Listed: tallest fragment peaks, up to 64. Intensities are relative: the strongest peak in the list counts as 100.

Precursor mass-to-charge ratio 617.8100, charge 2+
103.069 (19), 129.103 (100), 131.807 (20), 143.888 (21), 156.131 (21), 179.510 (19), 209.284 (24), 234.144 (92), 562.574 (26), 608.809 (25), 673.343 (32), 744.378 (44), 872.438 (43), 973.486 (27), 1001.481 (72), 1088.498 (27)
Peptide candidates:
1. RPYAGGAAQESK, probability 90%
Chemical formula: C52H83N17O18
Calculated monoisotopic mass: 1233.6102 Da
Precursor error: -3.8 ppm
Cleavages seen: 4 of 11
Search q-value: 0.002
Protein: Isoform 2 of Very long-chain specific acyl-CoA dehydrogenase, mitochondrial (ACADVL, P49748-2)
Location: 38-49
Precursor neutral mass: 1233.605 Da
Order not shown by the fragments: R1-A7, S11-K12
Identified fragments:
129.103  y1-H2O
234.144  y2
608.809  precursor-H2O^2
673.343  b7
744.378  b8
872.438  b9
973.486  a10
1001.481  b10

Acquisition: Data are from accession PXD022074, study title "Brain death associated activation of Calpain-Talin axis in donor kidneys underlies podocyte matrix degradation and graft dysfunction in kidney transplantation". Sampled organism(s): Homo sapiens. Experimental condition: run type: fraction series; material: kidney cortex biopsy, pooled; fraction: gel slice 11. The enzyme used for digestion was trypsin. The peptides were measured on Q Exactive HF.